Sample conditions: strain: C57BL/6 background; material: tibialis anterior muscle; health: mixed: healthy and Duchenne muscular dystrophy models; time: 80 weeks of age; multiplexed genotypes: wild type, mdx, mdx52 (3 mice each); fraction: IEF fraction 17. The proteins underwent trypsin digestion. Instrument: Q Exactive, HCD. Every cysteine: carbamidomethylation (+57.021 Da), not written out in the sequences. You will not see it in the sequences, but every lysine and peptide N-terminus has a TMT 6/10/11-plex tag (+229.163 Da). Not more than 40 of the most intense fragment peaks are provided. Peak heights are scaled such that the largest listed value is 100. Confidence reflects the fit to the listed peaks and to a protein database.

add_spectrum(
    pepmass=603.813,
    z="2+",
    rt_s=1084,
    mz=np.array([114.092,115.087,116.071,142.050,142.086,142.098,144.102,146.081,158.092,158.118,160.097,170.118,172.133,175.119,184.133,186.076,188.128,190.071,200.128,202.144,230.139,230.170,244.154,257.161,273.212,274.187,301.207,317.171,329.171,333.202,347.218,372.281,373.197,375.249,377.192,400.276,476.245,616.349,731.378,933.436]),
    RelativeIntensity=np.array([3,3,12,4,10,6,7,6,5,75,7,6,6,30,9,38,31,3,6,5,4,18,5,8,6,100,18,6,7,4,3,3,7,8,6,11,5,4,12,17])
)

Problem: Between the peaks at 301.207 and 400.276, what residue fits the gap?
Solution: It works out to 99.069, which fits valine (V) (residue mass 99.068).

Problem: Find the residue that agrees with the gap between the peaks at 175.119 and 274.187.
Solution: A difference of 99.068 is observed; it matches valine (V), residue mass 99.068.

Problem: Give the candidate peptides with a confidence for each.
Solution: AVSEDSDVR
Certainty: 99%

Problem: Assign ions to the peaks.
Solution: 158.09 y1-NH3 | 175.12 y1 | 230.17 tag ion | 257.16 y2-NH3 | 273.21 a1 | 274.19 y2 | 301.21 b1 | 372.28 a2 | 400.28 b2 | 476.25 y4 | 616.35 b4 | 731.38 b5 | 933.44 b7

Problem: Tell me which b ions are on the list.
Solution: b1, b2, b4, b5 and b7.

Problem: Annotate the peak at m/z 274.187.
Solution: The annotation at m/z 274.187 is y2, which stands for the last 2 residues (VR), charge 1+.